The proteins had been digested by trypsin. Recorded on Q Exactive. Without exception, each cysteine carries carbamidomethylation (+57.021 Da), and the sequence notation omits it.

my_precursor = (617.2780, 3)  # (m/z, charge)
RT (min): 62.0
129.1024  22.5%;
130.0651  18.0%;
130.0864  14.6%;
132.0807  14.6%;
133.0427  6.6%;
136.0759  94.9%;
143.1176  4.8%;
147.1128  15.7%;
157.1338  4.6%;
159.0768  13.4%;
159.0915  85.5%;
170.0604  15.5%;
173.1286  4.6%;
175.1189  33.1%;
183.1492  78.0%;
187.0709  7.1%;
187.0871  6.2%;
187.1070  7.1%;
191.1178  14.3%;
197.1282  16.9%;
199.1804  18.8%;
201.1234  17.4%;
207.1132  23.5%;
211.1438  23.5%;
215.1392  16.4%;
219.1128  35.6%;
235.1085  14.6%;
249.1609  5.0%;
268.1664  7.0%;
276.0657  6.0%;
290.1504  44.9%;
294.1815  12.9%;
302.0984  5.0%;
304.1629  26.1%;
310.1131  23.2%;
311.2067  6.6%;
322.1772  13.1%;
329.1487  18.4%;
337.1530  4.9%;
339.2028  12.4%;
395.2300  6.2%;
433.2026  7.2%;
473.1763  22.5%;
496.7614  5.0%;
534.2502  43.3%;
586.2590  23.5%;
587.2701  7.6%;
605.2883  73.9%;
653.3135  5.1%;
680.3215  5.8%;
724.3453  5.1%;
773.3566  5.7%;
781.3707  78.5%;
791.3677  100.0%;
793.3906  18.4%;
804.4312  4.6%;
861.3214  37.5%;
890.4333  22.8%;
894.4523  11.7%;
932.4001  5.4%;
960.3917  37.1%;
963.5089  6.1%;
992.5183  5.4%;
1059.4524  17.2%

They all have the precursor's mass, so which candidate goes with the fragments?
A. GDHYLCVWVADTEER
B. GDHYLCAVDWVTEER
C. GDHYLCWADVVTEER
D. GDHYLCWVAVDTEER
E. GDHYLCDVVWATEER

Option E, GDHYLCDVVWATEER.

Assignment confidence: 99%
Assignments: 133.0427 -> immonium C(cam); 136.0759 -> immonium Y; 159.0915 -> immonium W; 175.1189 -> y1; 276.0657 -> int(CD); 304.1629 -> y2; 310.1131 -> b3; 433.2026 -> y3; 473.1763 -> b4; 534.2502 -> y4; 586.2590 -> b5; 587.2701 -> y5-H2O; 605.2883 -> y5; 680.3215 -> y11-H2O++; 773.3566 -> y6-H2O; 791.3677 -> y6; 861.3214 -> b7; 890.4333 -> y7; 960.3917 -> b8; 1059.4524 -> b9